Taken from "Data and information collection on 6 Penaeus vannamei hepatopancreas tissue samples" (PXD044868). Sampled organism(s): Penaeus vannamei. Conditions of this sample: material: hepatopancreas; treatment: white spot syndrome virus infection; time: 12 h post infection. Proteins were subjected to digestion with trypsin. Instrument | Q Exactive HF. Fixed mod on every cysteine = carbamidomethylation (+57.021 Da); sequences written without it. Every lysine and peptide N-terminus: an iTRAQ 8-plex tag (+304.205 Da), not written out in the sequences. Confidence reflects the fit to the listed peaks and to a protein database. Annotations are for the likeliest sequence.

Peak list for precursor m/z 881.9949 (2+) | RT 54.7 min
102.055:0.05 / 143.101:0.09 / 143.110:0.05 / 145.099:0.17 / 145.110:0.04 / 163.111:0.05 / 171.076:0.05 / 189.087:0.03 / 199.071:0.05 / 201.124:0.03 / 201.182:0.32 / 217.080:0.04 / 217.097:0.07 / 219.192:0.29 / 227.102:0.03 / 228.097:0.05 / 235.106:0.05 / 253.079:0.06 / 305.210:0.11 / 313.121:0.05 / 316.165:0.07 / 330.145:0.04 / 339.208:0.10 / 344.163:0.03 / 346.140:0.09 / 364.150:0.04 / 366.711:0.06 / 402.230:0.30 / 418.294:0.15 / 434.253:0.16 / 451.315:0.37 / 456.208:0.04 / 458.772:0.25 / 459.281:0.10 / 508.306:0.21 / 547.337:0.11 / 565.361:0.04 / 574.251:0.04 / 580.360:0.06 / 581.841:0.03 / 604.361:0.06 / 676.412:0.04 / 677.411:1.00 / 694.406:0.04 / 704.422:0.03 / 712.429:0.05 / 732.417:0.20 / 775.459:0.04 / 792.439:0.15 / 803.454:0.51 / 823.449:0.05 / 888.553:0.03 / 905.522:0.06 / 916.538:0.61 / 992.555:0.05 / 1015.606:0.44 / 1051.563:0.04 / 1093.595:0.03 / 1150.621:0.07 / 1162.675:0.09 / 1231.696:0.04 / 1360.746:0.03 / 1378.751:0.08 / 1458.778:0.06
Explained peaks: 451.315 -> y1, 712.429 -> y3, 418.294 -> b1, 565.361 -> b2, 694.406 -> b3, 823.449 -> b4, 1051.563 -> b6, 102.055 -> imm(E), 305.210 -> intact tag
Peptide matches:
1. LFEELDNFK	fairly confident, 90%
Modified residues: only the fixed ones
Molecular formula: C68[13C]14H127N17[15N]2O23
Calculated monoisotopic mass: 1761.9763 Da
Precursor mass error: -0.6 ppm
Bond coverage: 6 of 8
From protein: Hemocyanin (C7M84_018725, A0A3R7P7W3)
Residues: 645-653
Stretches of unproven order: L5-D6, N7-F8
Probable co-eluting peptide: ELGQALVFSEIGTSLDPEK, charge 3, m/z 881.16; its peaks: 547.337 -> b2, 580.360 -> y2, 604.361 -> b3, 677.411 -> y3, 732.417 -> b4, 792.439 -> y4, 803.454 -> b5, 905.522 -> y5, 916.538 -> b6, 992.555 -> y6, 1015.606 -> b7, 1093.595 -> y7, 1150.621 -> y8, 1162.675 -> b8, 1378.751 -> b10